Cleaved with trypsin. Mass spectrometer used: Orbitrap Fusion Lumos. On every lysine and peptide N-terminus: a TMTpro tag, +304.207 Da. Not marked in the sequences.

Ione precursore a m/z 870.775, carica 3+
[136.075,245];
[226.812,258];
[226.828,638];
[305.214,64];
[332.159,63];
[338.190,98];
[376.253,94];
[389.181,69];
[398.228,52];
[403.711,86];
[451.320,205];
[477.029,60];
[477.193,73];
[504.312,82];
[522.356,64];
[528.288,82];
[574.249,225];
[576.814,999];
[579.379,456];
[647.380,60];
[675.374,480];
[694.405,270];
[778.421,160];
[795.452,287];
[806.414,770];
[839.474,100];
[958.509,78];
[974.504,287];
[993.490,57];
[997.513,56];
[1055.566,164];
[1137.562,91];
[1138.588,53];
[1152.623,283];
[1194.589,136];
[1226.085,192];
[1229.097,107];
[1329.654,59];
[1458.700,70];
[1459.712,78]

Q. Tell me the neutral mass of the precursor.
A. Multiplying (m/z − 1.00728) by 3 gives a neutral mass of 2609.303 Da.

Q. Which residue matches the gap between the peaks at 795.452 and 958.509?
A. Observed difference: 163.057. Matching residue: tyrosine (Y). Residue mass: 163.063.

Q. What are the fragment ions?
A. 451.320 [y1 +K], 522.356 [y2 +A], 579.379 [y3 +G], 694.405 [y4 +D], 795.452 [y5 +T], 398.228 [y5^2], 958.509 [y6 +Y], 1055.566 [y7 +P], 528.288 [y7^2], 1152.623 [y8 +P], 576.814 [y8^2], 376.253 [b1 +A], 504.312 [b2 +Q], 675.374 [b4 +GN], 806.414 [b5 +M], 974.504 [b7 +PA], 1137.562 [b8 +Y], 1194.589 [b9 +G], 1458.700 [b11 +YT], 778.421 [y5-17], 647.380 [a4], 332.159 [int PAY], 389.181 [int PAYG], 574.249 [int PPYTD], 136.075 [Y immonium], 305.214 [tag ion], 1459.712 [b11 isotope]

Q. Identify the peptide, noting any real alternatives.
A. AQGNMPAYGYTPPYTDGAK (confidence 99%)

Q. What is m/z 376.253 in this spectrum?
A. m/z 376.253 is b1: the first residue (A), charge 1+.

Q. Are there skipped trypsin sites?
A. No site was missed.